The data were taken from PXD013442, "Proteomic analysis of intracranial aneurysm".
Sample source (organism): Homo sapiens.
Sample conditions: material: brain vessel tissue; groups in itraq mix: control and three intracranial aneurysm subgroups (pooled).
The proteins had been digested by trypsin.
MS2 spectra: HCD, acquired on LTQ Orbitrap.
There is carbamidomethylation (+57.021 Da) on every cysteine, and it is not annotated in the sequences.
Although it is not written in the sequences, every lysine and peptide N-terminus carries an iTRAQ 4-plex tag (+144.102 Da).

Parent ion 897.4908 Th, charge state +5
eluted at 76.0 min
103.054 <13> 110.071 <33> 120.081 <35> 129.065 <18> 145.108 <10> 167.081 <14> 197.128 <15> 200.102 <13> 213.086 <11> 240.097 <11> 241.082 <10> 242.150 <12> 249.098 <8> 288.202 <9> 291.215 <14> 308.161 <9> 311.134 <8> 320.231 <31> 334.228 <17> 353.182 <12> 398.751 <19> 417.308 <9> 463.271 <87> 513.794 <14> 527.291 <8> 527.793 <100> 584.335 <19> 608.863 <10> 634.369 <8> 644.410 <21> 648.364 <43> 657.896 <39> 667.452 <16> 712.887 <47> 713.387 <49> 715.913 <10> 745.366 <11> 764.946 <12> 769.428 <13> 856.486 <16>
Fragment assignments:
| m/z | ion |
|---|---|
| 527.793 | b6++ |
| 463.271 | b5++ |
| 713.387 | b9++ isotope |
| 712.887 | b9++ |
| 648.364 | b8++ |
| 657.896 | y11++ |
| 110.071 | immonium H |
| 644.410 | y6+ |
| 398.751 | b4++ |
| 584.335 | b7++ |
| 334.228 | b3++ |
| 667.452 | b3+ |
| 856.486 | y8+ |
| 200.102 | internal-QA |
| 769.428 | b10++ |
| 764.946 | y13++ |
| 242.150 | internal-IQ |
| 213.086 | internal-PD |
| 145.108 | tag ion |
| 288.202 | y2+ |
| 417.308 | b1+ |
Sequence: KLHEEEIQELQAQIQEQHVQIDVDVSKPDLTAALR [fairly high]
Modified residues: only the fixed ones
Intensity explained: 70%
Protein's organism: Homo sapiens
Observed mass: 4482.418 Da